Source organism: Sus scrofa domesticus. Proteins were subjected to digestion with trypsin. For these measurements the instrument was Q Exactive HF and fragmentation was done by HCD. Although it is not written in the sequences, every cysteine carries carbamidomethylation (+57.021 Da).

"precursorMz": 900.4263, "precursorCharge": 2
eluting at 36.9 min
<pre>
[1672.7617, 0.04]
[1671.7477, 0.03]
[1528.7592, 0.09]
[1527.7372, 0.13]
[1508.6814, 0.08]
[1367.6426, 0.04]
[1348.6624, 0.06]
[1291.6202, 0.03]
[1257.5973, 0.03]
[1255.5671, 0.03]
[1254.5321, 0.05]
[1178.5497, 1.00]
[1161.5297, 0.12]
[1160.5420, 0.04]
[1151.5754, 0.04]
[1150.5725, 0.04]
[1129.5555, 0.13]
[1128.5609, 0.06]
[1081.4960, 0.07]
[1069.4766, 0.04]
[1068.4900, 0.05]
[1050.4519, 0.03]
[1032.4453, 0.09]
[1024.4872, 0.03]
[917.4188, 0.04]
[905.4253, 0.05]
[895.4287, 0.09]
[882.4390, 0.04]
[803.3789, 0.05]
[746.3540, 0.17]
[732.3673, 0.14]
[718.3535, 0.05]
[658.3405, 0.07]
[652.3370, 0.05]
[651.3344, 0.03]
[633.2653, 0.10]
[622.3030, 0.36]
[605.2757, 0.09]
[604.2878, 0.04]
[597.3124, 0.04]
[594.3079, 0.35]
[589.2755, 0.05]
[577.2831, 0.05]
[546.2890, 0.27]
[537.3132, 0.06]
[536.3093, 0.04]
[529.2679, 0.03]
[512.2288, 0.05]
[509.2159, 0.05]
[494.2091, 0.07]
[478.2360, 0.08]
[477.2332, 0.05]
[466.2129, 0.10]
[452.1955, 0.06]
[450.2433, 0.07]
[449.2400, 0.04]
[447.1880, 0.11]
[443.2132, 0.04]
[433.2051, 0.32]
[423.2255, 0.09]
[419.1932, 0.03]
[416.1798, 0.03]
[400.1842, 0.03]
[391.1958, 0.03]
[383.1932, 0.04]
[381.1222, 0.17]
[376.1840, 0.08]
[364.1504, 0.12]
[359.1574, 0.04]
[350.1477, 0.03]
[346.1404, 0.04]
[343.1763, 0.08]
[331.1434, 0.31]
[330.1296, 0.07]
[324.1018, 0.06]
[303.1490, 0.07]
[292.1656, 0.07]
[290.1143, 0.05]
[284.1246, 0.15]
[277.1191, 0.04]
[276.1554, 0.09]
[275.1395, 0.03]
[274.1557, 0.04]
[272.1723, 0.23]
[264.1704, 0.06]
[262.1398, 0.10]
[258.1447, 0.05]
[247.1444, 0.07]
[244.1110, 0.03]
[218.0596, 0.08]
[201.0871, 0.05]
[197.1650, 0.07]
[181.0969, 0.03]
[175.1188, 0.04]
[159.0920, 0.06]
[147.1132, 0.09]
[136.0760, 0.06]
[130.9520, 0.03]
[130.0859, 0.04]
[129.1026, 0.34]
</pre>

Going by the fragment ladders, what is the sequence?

The precursor ion at m/z 900.4263 carries charge 2+, so its neutral mass is 1798.838 Da.

The y ions, taken from the C-terminus, build up from water plus a proton (19.018):
y1 147.1132: +128.0954 = K
y2 262.1398: +115.0266 = D
y3 376.1840: +114.0442 = N
y4 433.2051: +57.0211 = G
y5 546.2890: +113.0839 = L/I
y6 732.3673: +186.0783 = W
y7 895.4287: +163.0614 = Y
y8 1024.4872: +129.0585 = E
y9 1081.4960: +57.0088 = G
y10 1178.5497: +97.0537 = P
y11 1291.6202: +113.0705 = L/I
y13 1508.6814: +217.0612 = tentatively C(+57.02) + G, order unknown
y14 1671.7477: +163.0663 = Y
What is left from the last y ion to MH+: 128.10 = K

From a start of one proton (1.007), the b ions read from the N-terminal end:
b2 292.1656: +291.1583 = tentatively K + Y, order unknown
b3 452.1955: +160.0299 = C(+57.02)
b4 509.2159: +57.0204 = G
b5 622.3030: +113.0871 = L/I
b(n) 905.4253: +283.1223 = tentatively P + W, order unknown
b(n) 1068.4900: +163.0647 = Y
b(n) 1367.6426: +299.1526 = tentatively L/I + W, order unknown

Matched to KYCGIPGEYWLGNDK, 1798.835 Da calc. Telling L from I takes more than these masses.

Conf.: secure, 99%
Ion assignments:
y1-H2O	129.1026
y1-NH3	130.0859
immonium Y	136.0760
y1	147.1132
immonium W	159.0920
int(CG)	218.0596
y2	262.1398
a2	264.1704
b2-H2O	274.1557
b2-NH3	275.1395
int(PGE)	284.1246
b2	292.1656
int(YC)	324.1018
int(CGI)	331.1434
int(YW)	350.1477
y3-NH3	359.1574
y3	376.1840
int(YCG)	381.1222
int(LGND)	400.1842
y4-NH3	416.1798
y4	433.2051
int(PGEY)	447.1880
b3	452.1955
int(YCGI)	494.2091
b4	509.2159
y5-NH3	529.2679
y5	546.2890
a5	594.3079
b5-H2O	604.2878
b5-NH3	605.2757
b5	622.3030
int(PGEYW)	633.2653
y6	732.3673
int(PGEYWL)	746.3540
y7	895.4287
b8	905.4253
y8	1024.4872
b9	1068.4900
y9	1081.4960
y10-H2O	1160.5420
y10-NH3	1161.5297
y10	1178.5497
y11	1291.6202
y12	1348.6624
b11	1367.6426
y13	1508.6814
y14	1671.7477
y14 isotope	1672.7617